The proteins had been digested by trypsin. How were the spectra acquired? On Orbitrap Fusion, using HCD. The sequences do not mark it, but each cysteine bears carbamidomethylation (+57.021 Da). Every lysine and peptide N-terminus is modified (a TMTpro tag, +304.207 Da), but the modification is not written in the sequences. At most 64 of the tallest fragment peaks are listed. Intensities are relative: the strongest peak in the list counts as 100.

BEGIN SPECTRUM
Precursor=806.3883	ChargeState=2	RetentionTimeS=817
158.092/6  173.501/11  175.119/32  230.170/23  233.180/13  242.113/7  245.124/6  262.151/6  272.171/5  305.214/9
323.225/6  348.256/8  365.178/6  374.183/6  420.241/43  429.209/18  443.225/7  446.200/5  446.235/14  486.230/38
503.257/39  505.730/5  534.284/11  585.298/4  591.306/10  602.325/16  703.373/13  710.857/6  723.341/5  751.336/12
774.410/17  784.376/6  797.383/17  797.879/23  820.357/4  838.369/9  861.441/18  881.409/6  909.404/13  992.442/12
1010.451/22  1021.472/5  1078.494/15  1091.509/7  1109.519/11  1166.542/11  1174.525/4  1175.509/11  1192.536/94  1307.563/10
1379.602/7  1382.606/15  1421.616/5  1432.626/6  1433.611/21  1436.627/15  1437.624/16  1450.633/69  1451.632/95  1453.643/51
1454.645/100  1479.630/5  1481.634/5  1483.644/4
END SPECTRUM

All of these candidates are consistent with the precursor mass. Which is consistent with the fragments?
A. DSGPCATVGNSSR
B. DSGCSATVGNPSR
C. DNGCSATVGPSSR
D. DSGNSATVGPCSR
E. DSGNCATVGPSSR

Choice C, DNGCSATVGPSSR.

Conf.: 0.99
Ion assignments:
mz,ion
158.092,y1-NH3
175.119,y1
242.113,int(GPS)
245.124,y2-NH3
262.151,y2
305.214,cleaved tag
420.241,b1
429.209,y4-NH3
446.235,y4
486.230,y5-NH3
503.257,y5
534.284,b2
585.298,y6-NH3
591.306,b3
602.325,y6
703.373,y7
723.341,a4
751.336,b4
774.410,y8
797.383,precursor-H2O++
797.879,precursor-NH3++
820.357,b5-H2O
838.369,b5
861.441,y9
881.409,a6
909.404,b6
992.442,b7-H2O
1010.451,b7
1021.472,y10
1078.494,y11
1091.509,b8-H2O
1109.519,b8
1166.542,b9
1174.525,y12-H2O
1175.509,y12-NH3
1192.536,y12